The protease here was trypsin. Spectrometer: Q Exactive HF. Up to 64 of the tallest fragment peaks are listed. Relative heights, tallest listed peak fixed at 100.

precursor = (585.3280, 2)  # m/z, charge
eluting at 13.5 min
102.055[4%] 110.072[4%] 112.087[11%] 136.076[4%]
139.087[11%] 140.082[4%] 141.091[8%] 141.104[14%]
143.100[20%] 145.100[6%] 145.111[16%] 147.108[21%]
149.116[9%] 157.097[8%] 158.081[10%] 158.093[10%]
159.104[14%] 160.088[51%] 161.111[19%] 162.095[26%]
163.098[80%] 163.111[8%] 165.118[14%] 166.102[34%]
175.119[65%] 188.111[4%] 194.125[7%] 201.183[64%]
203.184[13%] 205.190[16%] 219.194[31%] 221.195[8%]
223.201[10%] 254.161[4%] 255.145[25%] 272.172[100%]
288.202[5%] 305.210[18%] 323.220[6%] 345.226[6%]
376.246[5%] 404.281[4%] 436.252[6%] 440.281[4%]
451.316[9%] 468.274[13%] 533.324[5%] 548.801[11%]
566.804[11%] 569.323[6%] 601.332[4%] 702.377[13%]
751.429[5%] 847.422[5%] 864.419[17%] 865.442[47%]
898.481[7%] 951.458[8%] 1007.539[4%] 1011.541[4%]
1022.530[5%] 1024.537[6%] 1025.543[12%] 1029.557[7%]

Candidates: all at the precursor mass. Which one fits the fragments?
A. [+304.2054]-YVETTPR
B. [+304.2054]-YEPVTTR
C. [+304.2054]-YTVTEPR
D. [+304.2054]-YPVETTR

C, [+304.2054]-YTVTEPR. Matching the b and y ions to the spectrum gives 5 for A, 3 for B, 7 for C and 3 for D.

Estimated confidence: near certain
What each peak is:
- 175.119: y1
- 272.172: y2
- 601.332: y5
- 702.377: y6
- 468.274: b1
- 569.323: b2
- 898.481: b5
- 158.093: y1-NH3
- 254.161: y2-H2O
- 255.145: y2-NH3
- 751.429: b4-H2O
- 440.281: a1
- 102.055: immonium E
- 112.087: immonium R-NH3
- 136.076: immonium Y
- 305.210: cleaved tag